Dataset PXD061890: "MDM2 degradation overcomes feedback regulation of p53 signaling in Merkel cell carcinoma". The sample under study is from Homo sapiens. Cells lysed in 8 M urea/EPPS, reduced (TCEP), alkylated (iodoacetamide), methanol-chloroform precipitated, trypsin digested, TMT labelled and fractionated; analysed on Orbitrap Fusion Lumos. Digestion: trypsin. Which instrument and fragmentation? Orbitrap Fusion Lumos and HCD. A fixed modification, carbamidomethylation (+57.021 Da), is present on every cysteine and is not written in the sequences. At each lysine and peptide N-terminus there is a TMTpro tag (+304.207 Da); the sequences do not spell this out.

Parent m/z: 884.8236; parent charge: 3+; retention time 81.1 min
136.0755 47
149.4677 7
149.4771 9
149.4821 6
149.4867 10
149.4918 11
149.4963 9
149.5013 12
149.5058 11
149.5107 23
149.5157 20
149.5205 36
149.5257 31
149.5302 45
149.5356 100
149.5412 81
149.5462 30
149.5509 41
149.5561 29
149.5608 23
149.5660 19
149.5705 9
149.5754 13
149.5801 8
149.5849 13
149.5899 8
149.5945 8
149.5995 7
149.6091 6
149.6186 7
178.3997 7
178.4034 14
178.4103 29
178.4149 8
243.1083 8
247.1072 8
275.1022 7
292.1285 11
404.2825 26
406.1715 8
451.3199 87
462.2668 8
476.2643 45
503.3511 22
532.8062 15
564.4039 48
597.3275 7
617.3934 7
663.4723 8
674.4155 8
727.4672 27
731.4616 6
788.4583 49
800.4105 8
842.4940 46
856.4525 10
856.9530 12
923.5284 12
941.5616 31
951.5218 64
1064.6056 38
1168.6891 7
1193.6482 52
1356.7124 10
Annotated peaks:
451.3199	y1
564.4039	y2
727.4672	y3
842.4940	y4
941.5616	y5
1168.6891	y7
404.2825	b1
503.3511	b2
617.3934	b4
674.4155	b5
788.4583	b6
951.5218	b7
1064.6056	b8
1193.6482	b9
1356.7124	b10
923.5284	a7
406.1715	int. YQN
136.0755	Y immonium
Plausible peptides:
  VVGGGNYIEYQNLVDYIK	secure
Elemental formula: C110[13C]14H192N24[15N]4O35; Mass error: +1.3 ppm; Bond coverage: 15 of 17; Source protein: Sec1 family domain-containing protein 1 (SCFD1, Q8WVM8); Protein's organism: Homo sapiens